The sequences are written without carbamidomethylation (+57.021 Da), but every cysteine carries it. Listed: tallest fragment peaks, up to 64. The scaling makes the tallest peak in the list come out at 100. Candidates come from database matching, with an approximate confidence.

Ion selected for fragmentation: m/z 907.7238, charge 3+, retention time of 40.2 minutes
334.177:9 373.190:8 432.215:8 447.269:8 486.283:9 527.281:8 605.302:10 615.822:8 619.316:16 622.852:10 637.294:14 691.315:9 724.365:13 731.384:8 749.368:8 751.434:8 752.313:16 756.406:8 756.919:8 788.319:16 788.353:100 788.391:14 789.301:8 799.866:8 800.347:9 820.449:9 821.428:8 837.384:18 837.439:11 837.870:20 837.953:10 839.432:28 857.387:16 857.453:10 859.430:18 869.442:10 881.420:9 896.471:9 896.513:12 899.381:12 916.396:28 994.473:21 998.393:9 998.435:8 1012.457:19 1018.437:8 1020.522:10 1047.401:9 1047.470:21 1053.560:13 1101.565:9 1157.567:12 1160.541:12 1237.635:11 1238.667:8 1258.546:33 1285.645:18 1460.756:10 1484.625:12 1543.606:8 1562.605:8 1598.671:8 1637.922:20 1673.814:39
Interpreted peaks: int(LMQ) 373.190, y4 432.215, b6 637.294, y8 788.353, y9-NH3 899.381, y9 916.396, b9 1012.457, y10 1047.470, y11 1160.541, b14-H2O 1543.606
Best candidate: MFTSGIDLM[+15.9949]DM[+15.9949]ASELMQPSGDDAAR (about even, 45%); or M[+15.9949]FTSGIDLMDM[+15.9949]ASELMQPSGDDAAR (less likely, 35%); or M[+15.9949]FTSGIDLM[+15.9949]DMASELMQPSGDDAAR (less likely, 10%)
Taxon: Mus musculus | Precursor neutral mass: 2720.150 Da

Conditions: The sample under study is from Mus musculus. Sample conditions: run type: fraction series; material: cardiac mitochondria; extract: SDS-PAGE in-gel tryptic digest. Digestion was done with trypsin. Spectra were acquired on TripleTOF 5600.